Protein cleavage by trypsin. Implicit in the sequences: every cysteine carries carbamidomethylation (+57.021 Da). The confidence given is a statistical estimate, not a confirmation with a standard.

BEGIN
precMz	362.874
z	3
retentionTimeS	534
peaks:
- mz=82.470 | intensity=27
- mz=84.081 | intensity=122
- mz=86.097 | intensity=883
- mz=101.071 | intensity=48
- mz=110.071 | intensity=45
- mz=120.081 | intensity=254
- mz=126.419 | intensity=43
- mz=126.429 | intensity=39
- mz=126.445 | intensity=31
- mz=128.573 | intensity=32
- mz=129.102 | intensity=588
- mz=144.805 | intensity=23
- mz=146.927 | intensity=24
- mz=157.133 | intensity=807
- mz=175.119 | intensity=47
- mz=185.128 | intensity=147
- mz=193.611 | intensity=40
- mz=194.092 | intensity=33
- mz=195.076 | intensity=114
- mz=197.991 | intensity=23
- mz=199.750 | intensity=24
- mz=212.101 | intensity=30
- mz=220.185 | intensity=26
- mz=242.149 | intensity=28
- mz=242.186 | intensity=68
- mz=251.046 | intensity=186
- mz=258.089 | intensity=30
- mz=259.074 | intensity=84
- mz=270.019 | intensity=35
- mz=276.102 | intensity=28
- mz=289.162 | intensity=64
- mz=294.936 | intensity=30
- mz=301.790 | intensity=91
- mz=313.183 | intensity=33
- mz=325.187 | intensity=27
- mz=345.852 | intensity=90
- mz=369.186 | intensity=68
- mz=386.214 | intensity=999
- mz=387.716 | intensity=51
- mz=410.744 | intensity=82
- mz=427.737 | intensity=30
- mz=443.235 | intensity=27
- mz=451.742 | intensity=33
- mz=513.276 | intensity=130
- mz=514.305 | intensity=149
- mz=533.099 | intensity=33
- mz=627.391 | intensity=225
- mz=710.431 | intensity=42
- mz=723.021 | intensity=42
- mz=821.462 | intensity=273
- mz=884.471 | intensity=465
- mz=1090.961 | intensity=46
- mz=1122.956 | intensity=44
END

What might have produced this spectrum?
ALQM(ox)LKPGGR
Reliability: 99%

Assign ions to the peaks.
y4 at 386.214 | Imm-L/I at 86.097 | a2 at 157.133 | y6 at 627.391 | y5 at 514.305 | b2 at 185.128 | Imm-K-17 at 84.081 | internal LK at 242.186 | y4-17 at 369.186 | y3 at 289.162 | y7^2 at 387.716 | Imm-Q at 101.071 | y1 at 175.119 | y7-64 at 710.431 | y4^2 at 193.611 | y8^2 at 451.742 | b3 at 313.183 | internal PGG at 212.101 | internal LQ at 242.149 | internal QM(ox) at 276.102 | y8-17^2 at 443.235

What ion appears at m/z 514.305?
For m/z 514.305, the assignment is y5: the last 5 residues (KPGGR), charge 1+.

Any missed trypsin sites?
Missed cleavages: none.

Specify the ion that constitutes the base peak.
Peak m/z 386.214 -> y4: the last 4 residues (PGGR), charge 1+.